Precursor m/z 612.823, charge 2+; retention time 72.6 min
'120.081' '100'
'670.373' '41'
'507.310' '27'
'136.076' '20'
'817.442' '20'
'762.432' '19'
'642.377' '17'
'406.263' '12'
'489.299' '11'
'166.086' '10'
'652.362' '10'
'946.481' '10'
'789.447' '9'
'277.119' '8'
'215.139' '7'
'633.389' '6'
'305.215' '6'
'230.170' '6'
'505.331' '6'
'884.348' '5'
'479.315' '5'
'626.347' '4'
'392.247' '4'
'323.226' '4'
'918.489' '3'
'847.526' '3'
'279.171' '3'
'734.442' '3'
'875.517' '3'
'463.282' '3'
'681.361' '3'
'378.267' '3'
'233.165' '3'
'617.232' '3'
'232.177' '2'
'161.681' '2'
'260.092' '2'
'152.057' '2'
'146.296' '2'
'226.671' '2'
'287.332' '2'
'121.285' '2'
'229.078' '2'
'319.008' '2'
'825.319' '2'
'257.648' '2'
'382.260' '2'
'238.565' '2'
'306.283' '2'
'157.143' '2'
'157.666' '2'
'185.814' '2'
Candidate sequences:
1. (tmtpro)-TTYFEIF [98%]
Modified residues: a TMTpro tag on the N-terminus | Monoisotopic mass: 1223.6399 Da | Share of listed intensity explained: 73% | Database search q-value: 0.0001 | Taxon: Homo sapiens | Observed mass: 1223.631 Da | Termini: one end was not made by the enzyme
Annotation:
- immonium F, 120.08
- immonium Y, 136.08
- y1, 166.09
- int FE, 277.12
- y2, 279.17
- intact tag, 305.22
- a1, 378.27
- b1, 406.26
- a2, 479.32
- b2-H2O, 489.30
- b2, 507.31
- a3, 642.38
- b3-H2O, 652.36
- b3, 670.37
- a4, 789.45
- b4, 817.44
- a5, 918.49
- b5, 946.48

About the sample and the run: Organism of origin: Homo sapiens. Sample details: strain: LNCaP; material: nuclear lysate. Digestion protease: trypsin. For these measurements the instrument was Orbitrap Exploris 480 and fragmentation was done by HCD.